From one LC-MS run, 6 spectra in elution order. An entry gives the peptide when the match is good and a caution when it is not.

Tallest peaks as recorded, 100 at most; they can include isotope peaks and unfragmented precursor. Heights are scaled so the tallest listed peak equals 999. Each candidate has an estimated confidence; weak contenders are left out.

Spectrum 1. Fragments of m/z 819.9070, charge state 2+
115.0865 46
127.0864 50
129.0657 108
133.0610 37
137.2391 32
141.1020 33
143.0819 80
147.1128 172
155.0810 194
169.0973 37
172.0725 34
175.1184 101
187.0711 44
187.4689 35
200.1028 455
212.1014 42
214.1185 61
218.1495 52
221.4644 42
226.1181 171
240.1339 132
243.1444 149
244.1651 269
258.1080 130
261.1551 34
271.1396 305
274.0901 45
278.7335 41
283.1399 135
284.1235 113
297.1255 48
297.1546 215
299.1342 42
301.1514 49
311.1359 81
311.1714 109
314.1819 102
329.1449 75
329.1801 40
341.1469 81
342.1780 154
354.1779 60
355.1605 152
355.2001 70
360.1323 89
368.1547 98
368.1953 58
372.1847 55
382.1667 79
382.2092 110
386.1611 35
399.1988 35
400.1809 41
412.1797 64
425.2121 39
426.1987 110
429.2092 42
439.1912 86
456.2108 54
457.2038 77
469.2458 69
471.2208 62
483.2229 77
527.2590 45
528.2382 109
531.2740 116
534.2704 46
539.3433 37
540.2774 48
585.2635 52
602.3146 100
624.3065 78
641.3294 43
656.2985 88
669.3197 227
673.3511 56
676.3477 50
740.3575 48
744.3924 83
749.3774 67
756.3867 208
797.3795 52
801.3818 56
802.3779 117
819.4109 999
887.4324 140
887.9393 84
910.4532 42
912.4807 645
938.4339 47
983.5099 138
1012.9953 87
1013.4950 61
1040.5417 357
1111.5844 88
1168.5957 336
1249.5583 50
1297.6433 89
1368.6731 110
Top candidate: GAAAAEGAGAPAAAASAEPK (99%)
Matched peaks: y1 at 147.1128; y2 at 244.1651; y5 at 531.2740; y6 at 602.3146; y7 at 673.3511; y8 at 744.3924; y10 at 912.4807; y11 at 983.5099; y12 at 1040.5417; y13 at 1111.5844; y14 at 1168.5957; y15 at 1297.6433; y16 at 1368.6731; b2 at 129.0657; b3 at 200.1028; b4 at 271.1396; b5 at 342.1780; b6 at 471.2208; b7 at 528.2382; b9 at 656.2985; y3-18 at 355.2001; a4 at 243.1444; a5 at 314.1819; internal-AA-28 at 115.0865; internal-AP-28 at 141.1020; internal-AA at 143.0819; internal-AP at 169.0973; internal-EG at 187.0711; internal-AAA at 214.1185; internal-GAP at 226.1181; internal-APA at 240.1339; internal-AEG at 258.1080; internal-AGAP at 297.1546; internal-AAAS at 301.1514; internal-APAA at 311.1714; internal-AAEG at 329.1449; internal-PAAAA at 382.2092

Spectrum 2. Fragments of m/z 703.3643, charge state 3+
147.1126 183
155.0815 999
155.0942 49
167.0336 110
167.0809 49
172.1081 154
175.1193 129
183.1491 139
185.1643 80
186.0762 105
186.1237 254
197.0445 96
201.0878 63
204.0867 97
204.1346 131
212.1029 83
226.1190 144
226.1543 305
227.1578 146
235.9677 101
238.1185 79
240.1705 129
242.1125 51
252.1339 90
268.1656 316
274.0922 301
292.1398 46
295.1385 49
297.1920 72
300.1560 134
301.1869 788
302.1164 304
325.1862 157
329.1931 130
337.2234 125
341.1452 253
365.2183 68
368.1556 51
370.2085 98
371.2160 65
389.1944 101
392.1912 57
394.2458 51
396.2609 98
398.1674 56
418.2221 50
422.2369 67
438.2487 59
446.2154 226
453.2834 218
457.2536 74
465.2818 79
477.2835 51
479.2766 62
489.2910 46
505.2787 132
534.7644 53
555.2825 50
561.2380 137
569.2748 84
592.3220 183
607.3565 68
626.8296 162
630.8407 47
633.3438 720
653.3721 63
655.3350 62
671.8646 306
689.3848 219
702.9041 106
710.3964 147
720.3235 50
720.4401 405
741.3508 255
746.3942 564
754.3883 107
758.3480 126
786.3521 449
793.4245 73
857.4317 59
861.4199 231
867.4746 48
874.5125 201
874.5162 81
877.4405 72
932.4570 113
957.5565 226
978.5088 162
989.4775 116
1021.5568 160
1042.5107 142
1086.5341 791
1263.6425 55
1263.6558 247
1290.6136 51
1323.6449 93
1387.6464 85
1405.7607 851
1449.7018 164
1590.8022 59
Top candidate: GPLGKPGLPGM[+15.9949]PGADGPPGHPGK at M+1 (80%); else GPLGKPGLP[+15.9949]GMPGADGPPGHPGK at M+1 (20%)
Positional isomers that this scan does not fully resolve.
Matched peaks under the best match: y1 at 147.1126; y2 at 204.1346; y3 at 301.1869; y4 at 438.2487; y6 at 592.3220; y8 at 746.3942; y9 at 861.4199; y10 at 932.4570; y11 at 989.4775; y12 at 1086.5341; y15 at 1387.6464; b2 at 155.0815; b3 at 268.1656; b4 at 325.1862; b5 at 453.2834; b7 at 607.3565; b8 at 720.4401; b10 at 874.5162; b11 at 1021.5568; y2-18 at 186.1237; y12-18^2+ at 534.7644; y15-64 at 1323.6449; y18-64 at 1590.8022; b11-64 at 957.5565; a3 at 240.1705; a4 at 297.1920; internal-PGA at 226.1190; internal-GPP at 252.1339; internal-PGH at 292.1398; internal-PGM[+15.9949] at 302.1164; internal-PGAD at 341.1452; internal-PGLP at 365.2183; internal-PPGH at 389.1944; internal-PLGK at 396.2609; internal-PGADG at 398.1674; internal-PGLPG at 422.2369; internal-PGHPG at 446.2154; internal-PGLPGM[+15.9949] at 569.2748

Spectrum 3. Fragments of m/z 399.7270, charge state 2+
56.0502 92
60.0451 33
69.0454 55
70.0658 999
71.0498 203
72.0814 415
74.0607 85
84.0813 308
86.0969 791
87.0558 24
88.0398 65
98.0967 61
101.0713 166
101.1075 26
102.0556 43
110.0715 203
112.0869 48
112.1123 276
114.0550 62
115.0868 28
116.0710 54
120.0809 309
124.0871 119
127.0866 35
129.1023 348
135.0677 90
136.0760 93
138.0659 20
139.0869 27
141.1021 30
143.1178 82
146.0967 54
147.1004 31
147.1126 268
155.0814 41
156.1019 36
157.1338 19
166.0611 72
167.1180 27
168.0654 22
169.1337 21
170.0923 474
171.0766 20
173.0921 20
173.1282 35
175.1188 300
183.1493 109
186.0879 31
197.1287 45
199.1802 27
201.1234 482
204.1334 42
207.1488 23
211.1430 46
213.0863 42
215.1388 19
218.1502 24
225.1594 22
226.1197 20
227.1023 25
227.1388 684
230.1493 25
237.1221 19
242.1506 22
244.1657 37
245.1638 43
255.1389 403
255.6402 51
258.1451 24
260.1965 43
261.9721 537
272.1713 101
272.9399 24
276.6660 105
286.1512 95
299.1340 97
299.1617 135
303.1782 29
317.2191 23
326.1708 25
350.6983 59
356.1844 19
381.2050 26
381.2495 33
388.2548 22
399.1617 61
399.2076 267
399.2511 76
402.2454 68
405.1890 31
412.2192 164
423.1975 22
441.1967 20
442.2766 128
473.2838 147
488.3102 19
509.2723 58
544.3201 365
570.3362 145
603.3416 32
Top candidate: [+26.0157]-DLAAVQR (55%)
Matched peaks: y1 at 175.1188; y2 at 303.1782; y3 at 402.2454; y4 at 473.2838; y5 at 544.3201; b3 at 326.1708; y2-17 at 286.1512; b2-18 at 237.1221; a1 at 114.0550; a2 at 227.1388; internal-AAV at 242.1506; imm. V at 72.0814; imm. L/I at 86.0969; imm. D at 88.0398; imm. Q at 101.0713; imm. R-17 at 112.0869

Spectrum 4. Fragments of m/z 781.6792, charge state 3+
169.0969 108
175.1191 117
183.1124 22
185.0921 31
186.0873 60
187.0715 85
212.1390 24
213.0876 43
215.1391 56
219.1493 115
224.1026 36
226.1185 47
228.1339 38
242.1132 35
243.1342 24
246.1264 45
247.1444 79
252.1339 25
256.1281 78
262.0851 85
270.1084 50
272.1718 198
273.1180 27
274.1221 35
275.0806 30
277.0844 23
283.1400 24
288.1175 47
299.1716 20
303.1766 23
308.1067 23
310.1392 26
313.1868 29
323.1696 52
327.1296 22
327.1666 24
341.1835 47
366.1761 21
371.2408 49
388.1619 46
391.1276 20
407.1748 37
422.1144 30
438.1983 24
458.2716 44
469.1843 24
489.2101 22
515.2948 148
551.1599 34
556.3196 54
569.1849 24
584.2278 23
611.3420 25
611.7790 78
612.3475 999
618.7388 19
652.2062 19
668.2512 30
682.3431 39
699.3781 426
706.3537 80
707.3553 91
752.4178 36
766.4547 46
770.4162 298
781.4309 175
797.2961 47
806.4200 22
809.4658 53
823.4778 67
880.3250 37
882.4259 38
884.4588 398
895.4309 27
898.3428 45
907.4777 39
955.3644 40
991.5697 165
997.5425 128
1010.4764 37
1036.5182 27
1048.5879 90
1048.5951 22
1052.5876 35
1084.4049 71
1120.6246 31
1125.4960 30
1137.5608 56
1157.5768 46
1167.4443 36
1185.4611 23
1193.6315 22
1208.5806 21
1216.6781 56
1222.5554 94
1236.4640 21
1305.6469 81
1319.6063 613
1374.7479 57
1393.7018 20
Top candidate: VFC[+57.0215]NM[+15.9949]ETGETC[+57.0215]LNASPGSVPR at M+1 (99%)
Matched peaks: y1 at 175.1191; y2 at 272.1718; y3 at 371.2408; y4 at 458.2716; y5 at 515.2948; y6 at 612.3475; y7 at 699.3781; y8 at 770.4162; y9 at 884.4588; y10 at 997.5425; y11 at 1157.5768; b2 at 247.1444; b3 at 407.1748; b5 at 668.2512; b6 at 797.2961; b7 at 898.3428; b8 at 955.3644; b9 at 1084.4049; b10 at 1185.4611; y7-18^2+ at 341.1835; b7-18 at 880.3250; b10-18 at 1167.4443; a2 at 219.1493; internal-SP at 185.0921; internal-NA at 186.0873; internal-GE at 187.0715; internal-SPG-18 at 224.1026; internal-LN at 228.1339; internal-SPG at 242.1132; internal-C[+57.0215]L-28 at 246.1264; internal-ASP at 256.1281; internal-NM[+15.9949] at 262.0851; internal-ETG-18 at 270.1084; internal-NAS at 273.1180; internal-C[+57.0215]L at 274.1221; internal-C[+57.0215]N at 275.0806; internal-M[+15.9949]E at 277.0844; internal-ETG at 288.1175; internal-LNA at 299.1716; internal-FC[+57.0215] at 308.1067; internal-C[+57.0215]LN at 388.1619; internal-NM[+15.9949]E at 391.1276; internal-C[+57.0215]NM[+15.9949] at 422.1144; internal-TC[+57.0215]LN at 489.2101; internal-C[+57.0215]NM[+15.9949]E at 551.1599; internal-FC[+57.0215]NM[+15.9949] at 569.1849

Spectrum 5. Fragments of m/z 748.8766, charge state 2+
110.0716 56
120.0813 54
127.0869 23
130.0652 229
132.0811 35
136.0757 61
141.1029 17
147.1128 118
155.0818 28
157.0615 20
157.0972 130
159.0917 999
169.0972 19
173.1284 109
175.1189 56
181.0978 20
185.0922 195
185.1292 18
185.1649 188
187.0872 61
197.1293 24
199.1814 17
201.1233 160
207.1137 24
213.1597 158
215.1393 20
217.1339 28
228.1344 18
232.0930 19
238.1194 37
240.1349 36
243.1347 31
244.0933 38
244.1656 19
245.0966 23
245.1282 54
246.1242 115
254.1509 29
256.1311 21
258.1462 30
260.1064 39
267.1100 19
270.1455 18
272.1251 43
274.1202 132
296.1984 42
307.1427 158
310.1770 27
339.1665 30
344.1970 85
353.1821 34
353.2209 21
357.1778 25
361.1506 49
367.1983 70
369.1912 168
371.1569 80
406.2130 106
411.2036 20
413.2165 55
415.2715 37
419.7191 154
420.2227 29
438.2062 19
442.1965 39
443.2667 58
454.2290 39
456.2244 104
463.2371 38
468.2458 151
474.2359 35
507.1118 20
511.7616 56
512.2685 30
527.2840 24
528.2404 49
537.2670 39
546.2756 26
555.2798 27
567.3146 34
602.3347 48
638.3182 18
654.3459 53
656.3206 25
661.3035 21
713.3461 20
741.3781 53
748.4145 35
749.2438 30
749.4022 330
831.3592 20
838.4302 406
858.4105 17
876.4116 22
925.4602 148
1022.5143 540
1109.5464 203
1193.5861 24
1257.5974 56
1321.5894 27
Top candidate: LSWSPSPSSVTGYK at M+1 (99%)
Matched peaks: y1 at 147.1128; y2 at 310.1770; y3 at 367.1983; y4 at 468.2458; y5 at 567.3146; y6 at 654.3459; y7 at 741.3781; y8 at 838.4302; y8^2+ at 419.7191; y9 at 925.4602; y9^2+ at 463.2371; y10 at 1022.5143; y10^2+ at 511.7616; y11 at 1109.5464; y11^2+ at 555.2798; b2 at 201.1233; b4 at 474.2359; y8-17^2+ at 411.2036; y9-18^2+ at 454.2290; y11-18^2+ at 546.2756; b3-18 at 369.1912; b4-18 at 456.2244; a2 at 173.1284; internal-SP-28 at 157.0972; internal-SP at 185.0922; internal-VTG-18 at 240.1349; internal-SW-28 at 246.1242; internal-VTG at 258.1462; internal-SPS at 272.1251; internal-SW at 274.1202; internal-SWS at 361.1506; imm. Y at 136.0757; imm. W at 159.0917; y8^2+ iso1 at 420.2227

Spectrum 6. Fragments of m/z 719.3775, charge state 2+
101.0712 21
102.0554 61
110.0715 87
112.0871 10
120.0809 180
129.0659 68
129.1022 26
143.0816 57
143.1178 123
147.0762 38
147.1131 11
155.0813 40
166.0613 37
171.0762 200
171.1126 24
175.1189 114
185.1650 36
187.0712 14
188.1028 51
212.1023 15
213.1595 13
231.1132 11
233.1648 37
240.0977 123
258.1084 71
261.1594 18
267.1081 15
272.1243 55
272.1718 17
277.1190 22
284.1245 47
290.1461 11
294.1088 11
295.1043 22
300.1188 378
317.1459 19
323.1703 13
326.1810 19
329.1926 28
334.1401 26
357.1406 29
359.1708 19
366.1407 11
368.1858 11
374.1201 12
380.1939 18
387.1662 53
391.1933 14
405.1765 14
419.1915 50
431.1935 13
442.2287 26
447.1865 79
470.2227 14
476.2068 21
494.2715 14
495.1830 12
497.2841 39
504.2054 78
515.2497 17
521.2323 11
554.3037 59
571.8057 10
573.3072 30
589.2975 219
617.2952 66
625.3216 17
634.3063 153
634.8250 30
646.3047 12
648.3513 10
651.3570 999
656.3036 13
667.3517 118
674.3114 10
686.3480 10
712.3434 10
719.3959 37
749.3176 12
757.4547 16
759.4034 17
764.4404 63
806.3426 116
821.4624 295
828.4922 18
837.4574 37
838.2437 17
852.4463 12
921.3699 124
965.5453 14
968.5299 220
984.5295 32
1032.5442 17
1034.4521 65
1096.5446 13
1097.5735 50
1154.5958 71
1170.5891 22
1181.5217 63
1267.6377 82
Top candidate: GLP[+15.9949]GEFGLPGPAGPR (75%)
Matched peaks: y1 at 175.1189; y2 at 272.1718; y3 at 329.1926; y5 at 497.2841; y6 at 554.3037; y7 at 651.3570; y7^2+ at 326.1810; y8 at 764.4404; y9 at 821.4624; y10 at 968.5299; y11 at 1097.5735; y12 at 1154.5958; y13 at 1267.6377; b2 at 171.1126; b5 at 470.2227; b6 at 617.2952; b7 at 674.3114; y13-18^2+ at 625.3216; b4-18 at 323.1703; b7-18 at 656.3036; a2 at 143.1178; a5 at 442.2287; a6 at 589.2975; internal-AG-28 at 101.0712; internal-AG at 129.0659; internal-P[+15.9949]G-28 at 143.0816; internal-PG at 155.0813; internal-P[+15.9949]G at 171.0762; internal-GE at 187.0712; internal-EF at 277.1190; internal-P[+15.9949]GE at 300.1188; internal-GEF at 334.1401; internal-PGPAG at 380.1939; internal-P[+15.9949]GEF at 447.1865; internal-P[+15.9949]GEFG at 504.2054; imm. E at 102.0554; imm. R-17 at 112.0871; imm. F at 120.0809

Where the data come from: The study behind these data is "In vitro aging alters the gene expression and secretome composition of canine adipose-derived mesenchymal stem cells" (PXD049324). Taxon: Canis lupus familiaris. Digestion protease: trypsin. MS/MS acquired on Q Exactive Plus.